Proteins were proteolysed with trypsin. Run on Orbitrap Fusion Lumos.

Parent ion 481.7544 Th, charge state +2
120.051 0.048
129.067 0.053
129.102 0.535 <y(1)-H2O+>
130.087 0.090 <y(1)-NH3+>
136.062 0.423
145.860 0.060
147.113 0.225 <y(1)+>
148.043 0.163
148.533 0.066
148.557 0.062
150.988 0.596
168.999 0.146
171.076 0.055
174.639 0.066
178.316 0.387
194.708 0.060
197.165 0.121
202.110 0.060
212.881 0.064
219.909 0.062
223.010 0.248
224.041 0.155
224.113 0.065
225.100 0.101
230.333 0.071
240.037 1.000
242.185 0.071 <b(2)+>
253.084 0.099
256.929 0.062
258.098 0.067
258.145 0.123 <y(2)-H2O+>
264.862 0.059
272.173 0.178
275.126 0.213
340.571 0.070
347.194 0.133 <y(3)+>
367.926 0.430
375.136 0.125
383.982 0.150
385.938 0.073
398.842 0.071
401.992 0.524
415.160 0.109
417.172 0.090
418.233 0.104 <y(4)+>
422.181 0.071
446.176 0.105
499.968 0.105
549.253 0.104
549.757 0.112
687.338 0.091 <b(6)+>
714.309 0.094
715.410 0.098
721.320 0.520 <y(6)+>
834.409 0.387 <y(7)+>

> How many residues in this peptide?
It contains 8 residues.

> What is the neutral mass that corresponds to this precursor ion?
961.494 Da, calculated as (m/z − 1.00728) × 2.

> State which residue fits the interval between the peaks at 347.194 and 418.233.
Peak-to-peak difference 71.039; matches alanine (A), residue mass 71.037.

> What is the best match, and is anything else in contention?
1. KIC[Propionamide]EAAEK 0.99

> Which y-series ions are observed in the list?
y1, y3, y4, y6 and y7.

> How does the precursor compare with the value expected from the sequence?
A theoretical m/z of 481.7524 puts the error at +4.1 ppm.

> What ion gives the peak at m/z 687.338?
m/z 687.338 corresponds to b(6)+, i.e. the first 6 residues (KICEAA), charge 1+.

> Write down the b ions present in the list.
b2 and b6.